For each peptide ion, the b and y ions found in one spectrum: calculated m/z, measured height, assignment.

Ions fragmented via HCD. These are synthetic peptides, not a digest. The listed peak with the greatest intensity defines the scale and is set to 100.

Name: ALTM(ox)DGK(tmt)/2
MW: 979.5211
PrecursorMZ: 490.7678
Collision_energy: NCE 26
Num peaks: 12
185.128 11 b2
286.176 6 b3
348.183 18 y4++
376.276 9 y1
398.707 100 y5++
433.212 3 b4
433.297 21 y2
455.249 10 y6++
548.238 3 b5
548.324 41 y3
695.360 16 y4
796.407 11 y5

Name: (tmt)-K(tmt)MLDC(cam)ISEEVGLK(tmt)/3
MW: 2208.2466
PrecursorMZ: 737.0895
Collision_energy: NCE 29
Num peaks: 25
294.218 2 b1++
359.738 2 b2++
376.276 33 y1
416.280 8 b3++
473.793 78 b4++
489.360 15 y2
546.381 89 y3
553.809 29 b5++
587.428 1 b1
610.351 47 b6++
645.450 38 y4
653.867 29 b7++
718.388 45 b8++
774.492 21 y5
782.909 100 b9++
831.553 2 b3
832.444 68 b10++
860.954 24 b11++
903.535 11 y6
917.496 12 b12++
946.580 3 b4
990.567 22 y7
1103.651 3 y8
1106.610 2 b5
1263.682 10 y9

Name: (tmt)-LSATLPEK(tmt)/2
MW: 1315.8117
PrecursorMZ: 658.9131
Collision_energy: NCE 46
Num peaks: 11
343.254 33 b1
376.276 40 y1
430.286 34 b2
501.323 38 b3
505.318 8 y2
602.371 100 y3
715.455 15 y4
816.503 2 y5
887.540 2 y6
941.551 1 b7
974.572 3 y7